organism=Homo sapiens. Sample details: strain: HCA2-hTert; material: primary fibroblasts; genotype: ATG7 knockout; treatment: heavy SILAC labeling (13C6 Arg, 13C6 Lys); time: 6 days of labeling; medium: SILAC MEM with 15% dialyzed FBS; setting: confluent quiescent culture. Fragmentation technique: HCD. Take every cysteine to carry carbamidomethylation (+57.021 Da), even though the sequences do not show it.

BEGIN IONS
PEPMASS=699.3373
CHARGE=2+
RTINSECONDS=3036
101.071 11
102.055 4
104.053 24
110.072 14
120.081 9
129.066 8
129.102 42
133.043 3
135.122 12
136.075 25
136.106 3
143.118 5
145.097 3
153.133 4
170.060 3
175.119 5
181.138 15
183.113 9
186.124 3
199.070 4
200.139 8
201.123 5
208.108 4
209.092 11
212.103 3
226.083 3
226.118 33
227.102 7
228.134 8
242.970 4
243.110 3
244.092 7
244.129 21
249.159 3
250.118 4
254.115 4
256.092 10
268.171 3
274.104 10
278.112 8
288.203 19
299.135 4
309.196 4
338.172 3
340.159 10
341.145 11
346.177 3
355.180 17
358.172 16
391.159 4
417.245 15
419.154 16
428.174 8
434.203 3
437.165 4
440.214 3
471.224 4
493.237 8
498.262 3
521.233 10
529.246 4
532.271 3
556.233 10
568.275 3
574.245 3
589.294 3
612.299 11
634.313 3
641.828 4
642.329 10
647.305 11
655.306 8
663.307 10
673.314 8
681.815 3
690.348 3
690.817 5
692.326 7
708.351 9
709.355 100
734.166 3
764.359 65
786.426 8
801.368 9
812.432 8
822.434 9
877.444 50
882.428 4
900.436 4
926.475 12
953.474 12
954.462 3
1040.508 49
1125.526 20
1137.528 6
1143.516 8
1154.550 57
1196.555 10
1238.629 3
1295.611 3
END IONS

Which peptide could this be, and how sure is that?
DKNYITMDELR
Confidence: very high

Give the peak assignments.
  764.359 y6
  1154.550 y9
  877.444 y7
  1040.508 y8
  226.118 b2-18
  136.075 imm(Y)
  104.053 imm(M)
  244.129 b2
  288.203 y2
  358.172 b3
  417.245 y3
  341.145 b3-17
  663.307 y5
  340.159 b3-18
  521.233 b4
  493.237 a4
  278.112 NY internal
  227.102 b2-17
  1137.528 y9-17
  690.817 precursor-17(2+)
  175.119 y1
  102.055 imm(E)
  250.118 NY-28 internal
  641.828 y10(2+)
  532.271 y4
  634.313 b5
  346.177 ITM internal